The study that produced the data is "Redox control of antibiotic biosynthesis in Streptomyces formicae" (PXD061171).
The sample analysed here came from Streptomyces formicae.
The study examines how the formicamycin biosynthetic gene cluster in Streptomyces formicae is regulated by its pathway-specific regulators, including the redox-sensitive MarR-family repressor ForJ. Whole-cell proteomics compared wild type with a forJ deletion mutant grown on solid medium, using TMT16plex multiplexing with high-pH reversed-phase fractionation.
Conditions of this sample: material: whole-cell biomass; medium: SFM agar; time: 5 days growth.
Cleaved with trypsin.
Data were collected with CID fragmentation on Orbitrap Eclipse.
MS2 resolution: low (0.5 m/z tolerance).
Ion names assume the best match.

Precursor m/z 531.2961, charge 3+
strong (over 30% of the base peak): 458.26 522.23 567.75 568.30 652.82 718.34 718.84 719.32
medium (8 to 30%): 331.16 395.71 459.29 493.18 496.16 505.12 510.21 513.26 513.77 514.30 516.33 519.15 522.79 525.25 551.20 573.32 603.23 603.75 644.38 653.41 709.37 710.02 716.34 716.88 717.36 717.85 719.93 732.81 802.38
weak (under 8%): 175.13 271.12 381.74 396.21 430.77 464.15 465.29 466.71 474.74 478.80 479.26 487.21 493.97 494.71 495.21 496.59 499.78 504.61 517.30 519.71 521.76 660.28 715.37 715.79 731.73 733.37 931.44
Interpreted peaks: y1 (175.13), y4 (458.26), y5 (573.32), y7 (715.37), y8 (802.38), y9 (931.44), b3 2+ (331.16), b4 2+ (395.71), b6 2+ (474.74), b7 2+ (510.21), b8 2+ (567.75), b9 2+ (603.23), b10 2+ (652.82), b11 2+ (709.37), y2-NH3 (271.12), y4 M+1 (459.29)
Putative IDs:
- (+304.21)-RAEESAADAVLR (almost certain)
PTMs: a TMTpro tag on the N-terminus
Molecular formula: C60[13C]7H115N19[15N]2O23
Theoretical neutral mass: 1590.8650 Da
Precursor error: +0.9 ppm
Explained intensity: 35%
Protein's organism: Streptomyces formicae
Order not fixed by the main ion series: R1-E3